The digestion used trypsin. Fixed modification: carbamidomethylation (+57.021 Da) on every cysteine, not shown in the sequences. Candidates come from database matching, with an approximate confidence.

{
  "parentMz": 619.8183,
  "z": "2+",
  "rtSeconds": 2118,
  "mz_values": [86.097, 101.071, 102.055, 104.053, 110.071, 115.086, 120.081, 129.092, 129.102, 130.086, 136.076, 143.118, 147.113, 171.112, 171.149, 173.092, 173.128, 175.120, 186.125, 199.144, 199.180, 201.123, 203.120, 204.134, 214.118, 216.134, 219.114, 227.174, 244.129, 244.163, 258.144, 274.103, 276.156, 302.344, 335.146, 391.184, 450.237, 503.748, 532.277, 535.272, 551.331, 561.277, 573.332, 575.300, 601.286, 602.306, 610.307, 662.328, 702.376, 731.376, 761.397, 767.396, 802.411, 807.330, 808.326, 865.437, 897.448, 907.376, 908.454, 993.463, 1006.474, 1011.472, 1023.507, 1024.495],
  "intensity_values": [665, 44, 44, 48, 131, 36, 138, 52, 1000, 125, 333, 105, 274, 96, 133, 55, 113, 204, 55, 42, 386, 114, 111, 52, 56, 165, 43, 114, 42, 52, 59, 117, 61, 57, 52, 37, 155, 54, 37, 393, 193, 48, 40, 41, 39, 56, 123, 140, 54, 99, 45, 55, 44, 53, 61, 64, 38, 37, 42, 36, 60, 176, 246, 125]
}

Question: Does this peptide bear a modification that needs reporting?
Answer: No modification to report.

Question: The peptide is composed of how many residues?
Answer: It contains 11 residues.

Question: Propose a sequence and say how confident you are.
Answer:
1) SKDFVTAVDEK [99%]

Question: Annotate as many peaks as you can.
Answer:
- 129.102: y1-18
- 147.113: y1
- 1023.507: y9
- 216.134: b2
- 662.328: y6
- 120.081: imm F
- 130.086: y1-17
- 731.376: b7-18
- 276.156: y2
- 1006.474: y9-17
- 258.144: y2-18
- 503.748: y9-17^2
- 561.277: y5
- 761.397: y7
- 102.055: imm E
- 908.454: y8
- 391.184: y3